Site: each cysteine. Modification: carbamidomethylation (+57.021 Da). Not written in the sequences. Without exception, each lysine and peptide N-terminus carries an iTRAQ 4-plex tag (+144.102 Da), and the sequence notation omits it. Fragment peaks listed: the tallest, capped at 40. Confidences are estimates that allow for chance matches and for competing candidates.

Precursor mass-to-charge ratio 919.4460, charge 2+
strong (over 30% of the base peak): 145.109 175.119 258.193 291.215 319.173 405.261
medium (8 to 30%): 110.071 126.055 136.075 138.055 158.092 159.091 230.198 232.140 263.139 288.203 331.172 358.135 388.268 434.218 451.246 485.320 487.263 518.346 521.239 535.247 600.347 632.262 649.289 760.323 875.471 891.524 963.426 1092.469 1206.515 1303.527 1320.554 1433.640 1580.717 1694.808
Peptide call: IFINNEWQNSESGR (99%)
Mods: only the fixed ones
Calculated mass: 1836.8877 Da
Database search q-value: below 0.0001
From protein: Retinal dehydrogenase 2 (Aldh1a2, Q62148)
Position in protein: 40-53
Taxon: Mus musculus
Measured neutral mass: 1836.877 Da
Residues the ladder does not order: W7-Q8, S10-E11
Fragment annotation: 145.109 is intact tag; 175.119 is y_1; 258.193 is b_1; 405.261 is b_2; 319.173 is y_3; 963.426 is y_8; 230.198 is a_1; 1320.554 is y_11; 159.091 is Imm-W; 1303.527 is y_11-NH3; 875.471 is b_6; 632.262 is y_6-NH3; 535.247 is y_5; 158.092 is y_1-NH3; 649.289 is y_6; 358.135 is int(NNE); 232.140 is y_2; 1206.515 is y_10; 518.346 is b_3; 760.323 is y_7-NH3; 1092.469 is y_9; 1433.640 is y_12; 1580.717 is y_13

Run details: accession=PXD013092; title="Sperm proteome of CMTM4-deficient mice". The analysed material came from Mus musculus. Proteins were subjected to digestion with trypsin. Spectra from Q Exactive.